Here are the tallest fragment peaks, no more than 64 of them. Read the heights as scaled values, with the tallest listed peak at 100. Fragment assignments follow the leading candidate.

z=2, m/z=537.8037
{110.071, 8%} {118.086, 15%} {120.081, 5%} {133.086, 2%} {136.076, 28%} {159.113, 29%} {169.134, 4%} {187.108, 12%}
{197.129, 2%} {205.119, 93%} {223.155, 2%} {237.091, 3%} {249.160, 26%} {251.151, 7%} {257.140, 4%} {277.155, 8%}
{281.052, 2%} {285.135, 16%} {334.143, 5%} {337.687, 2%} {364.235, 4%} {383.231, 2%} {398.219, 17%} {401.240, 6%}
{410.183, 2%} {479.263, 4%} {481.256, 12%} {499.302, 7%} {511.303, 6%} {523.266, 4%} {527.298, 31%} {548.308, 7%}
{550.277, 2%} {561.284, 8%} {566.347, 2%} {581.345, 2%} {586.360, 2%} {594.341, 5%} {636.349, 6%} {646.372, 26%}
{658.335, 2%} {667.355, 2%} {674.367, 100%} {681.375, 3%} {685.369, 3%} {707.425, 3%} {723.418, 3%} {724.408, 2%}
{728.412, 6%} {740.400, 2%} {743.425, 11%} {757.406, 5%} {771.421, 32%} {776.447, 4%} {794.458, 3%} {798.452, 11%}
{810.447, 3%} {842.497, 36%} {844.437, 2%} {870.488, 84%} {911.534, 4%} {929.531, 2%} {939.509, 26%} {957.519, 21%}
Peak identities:
imm H	110.071
y1+	118.086
imm F	120.081
imm Y	136.076
internal PV-CO	169.134
y2-H2O+	187.108
internal PV	197.129
y2+	205.119
internal IH-CO	223.155
a2+	249.160
internal IH	251.151
internal HF-CO	257.140
b2+	277.155
internal HF	285.135
b5++	337.687
internal LIH	364.235
y4-H2O+	383.231
internal IHF	398.219
y4+	401.240
b8++	479.263
internal HFPV	481.256
a4+	499.302
internal LIHF	511.303
b4+	527.298
y5+	548.308
a5+	646.372
y6-H2O+	667.355
b5+	674.367
y6+	685.369
a6+	743.425
b6+	771.421
y7+	798.452
a7+	842.497
b7+	870.488
y8+	911.534
a8+	929.531
b8-H2O+	939.509
b8+	957.519
Peptide: YLIHFPVSV
Assignment confidence: confident, 99%
Alternative assignments: nothing close
Mass error: +1.7 ppm; Explained intensity: 86%; Cleavages seen: 8 of 8; Neutral mass: 1073.593 Da; Order not shown by the fragments: none

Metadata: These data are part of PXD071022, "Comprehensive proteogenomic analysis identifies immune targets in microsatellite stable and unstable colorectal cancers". Derived from Homo sapiens. A protease was not used on the sample before the peptides were measured. The mass spectrometer was Orbitrap Ascend.